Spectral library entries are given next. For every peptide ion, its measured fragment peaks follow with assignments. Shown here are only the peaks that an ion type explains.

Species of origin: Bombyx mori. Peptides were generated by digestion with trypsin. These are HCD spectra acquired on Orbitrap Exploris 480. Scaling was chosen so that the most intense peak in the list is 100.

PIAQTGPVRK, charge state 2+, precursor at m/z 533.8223
112.087 2 <Imm-R-NH3>
129.103 6 <y1-H2O>
130.086 2 <y1-NH3>
147.113 5 <y1>
157.134 5 <int IA-CO>
183.149 100 <a2>
185.129 2 <int IA>
200.103 4 <int AQ>
211.144 33 <b2>
282.181 14 <b3>
303.215 2 <y2>
384.725 2 <y7-NH3^2>
393.231 1 <y7^2>
410.243 4 <b4>
499.337 4 <y4>
511.292 1 <b5>
525.316 2 <precursor-NH3^2>
556.358 11 <y5>
640.384 2 <y6-NH3>
657.404 15 <y6>
785.464 10 <y7>
839.484 5 <y8-NH3>
856.501 26 <y8>
969.601 2 <y9>
P(correct): 99%

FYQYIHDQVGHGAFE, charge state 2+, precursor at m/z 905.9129
167.093 15 <int GH-CO>
195.088 25 <int GH>
252.110 12 <int GHG>
253.093 6 <int HD>
264.135 14 <int YQ-CO>
266.124 8 <int HGA>
276.135 8 <int GAF>
283.145 95 <a2>
292.130 43 <int YQ>
295.128 29 <y2>
311.139 42 <b2>
323.146 16 <int GHGA>
405.211 8 <int QYI>
422.217 7 <int QVGH>
439.198 100 <b3>
455.192 11 <int YQY>
548.744 10 <y10^2>
560.247 34 <y5>
568.274 11 <int YQYI>
602.262 32 <b4>
617.269 37 <y6>
687.348 7 <a5>
694.824 17 <b11^2>
715.341 10 <b5>
716.339 14 <y7>
723.334 43 <b12^2>
741.848 6 <y13-H2O^2>
742.340 13 <y13-NH3^2>
750.851 7 <y13^2>
758.854 23 <b13^2>
826.389 8 <y8-H2O>
827.376 14 <y8-NH3>
832.391 7 <b14^2>
844.402 15 <y8>
852.403 12 <b6>
949.431 11 <b7-H2O>
950.441 11 <b7-H2O isotope>
959.424 28 <y9>
967.433 17 <b7>
1095.491 20 <b8>
1096.484 87 <y10>
1194.564 17 <b9>
1209.569 30 <y11>
1251.582 32 <b10>
1354.616 6 <y12-H2O>
1372.631 28 <y12>
1483.666 10 <y13-NH3>
P(correct): 99%

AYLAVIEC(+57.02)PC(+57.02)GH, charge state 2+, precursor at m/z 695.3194
156.077 25 <y1>
207.113 70 <a2>
213.096 16 <y2>
235.108 86 <b2>
315.113 8 <int PC(+57.02)G>
348.192 63 <b3>
373.130 11 <y3>
419.229 31 <b4>
470.182 100 <y4>
518.296 7 <b5>
630.211 41 <y5>
741.234 14 <y6-H2O>
759.252 22 <y6>
872.339 45 <y7>
971.407 24 <y8>
1042.445 20 <y9>
P(correct): 99%

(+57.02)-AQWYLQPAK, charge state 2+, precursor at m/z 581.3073
129.066 8 <b1>
129.102 41 <y1-H2O>
130.086 21 <y1-NH3>
136.076 26 <Imm-Y>
147.113 42 <y1>
159.092 21 <Imm-W>
200.140 4 <y2-H2O>
218.150 14 <y2>
229.131 8 <a2>
240.099 4 <b2-NH3>
257.125 48 <b2>
297.194 6 <y3-H2O>
315.203 100 <y3>
405.214 7 <int YLQ>
425.250 12 <y4-H2O>
426.236 24 <y4-NH3>
463.235 11 <int WYL>
556.348 18 <y5>
589.239 3 <b4-NH3>
606.267 7 <b4>
701.341 3 <b5-H2O>
719.412 27 <y6>
888.461 4 <y7-NH3>
905.487 37 <y7>
926.443 8 <b7-H2O>
1016.527 6 <y8-NH3>
P(correct): 85%

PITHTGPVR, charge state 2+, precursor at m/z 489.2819
110.071 31 <Imm-H>
112.087 3 <Imm-R-NH3>
158.093 4 <y1-NH3>
169.134 2 <int PV-CO>
175.119 33 <y1>
183.149 94 <a2>
187.145 2 <int IT-CO>
197.129 2 <int PV>
211.119 7 <int TH-CO>
211.144 31 <b2>
215.139 5 <int IT>
221.104 3 <int TH-H2O>
239.114 24 <int TH>
294.185 3 <b3-H2O>
312.192 11 <b3>
324.683 14 <y6-H2O^2>
333.688 25 <y6^2>
340.162 4 <int THT>
371.242 5 <y3>
375.206 21 <y7-H2O^2>
384.212 27 <y7^2>
411.236 4 <y4-NH3>
421.258 3 <a4>
428.263 31 <y4>
431.749 4 <y8-H2O^2>
440.754 7 <y8^2>
449.254 3 <b4>
480.276 13 <precursor-H2O^2>
511.301 5 <y5-H2O>
512.286 4 <y5-NH3>
529.310 62 <y5>
550.298 2 <b5>
607.326 2 <b6>
648.360 4 <y6-H2O>
666.370 46 <y6>
749.407 9 <y7-H2O>
750.398 7 <y7-NH3>
767.417 100 <y7>
862.496 2 <y8-H2O>
880.502 17 <y8>
P(correct): 99%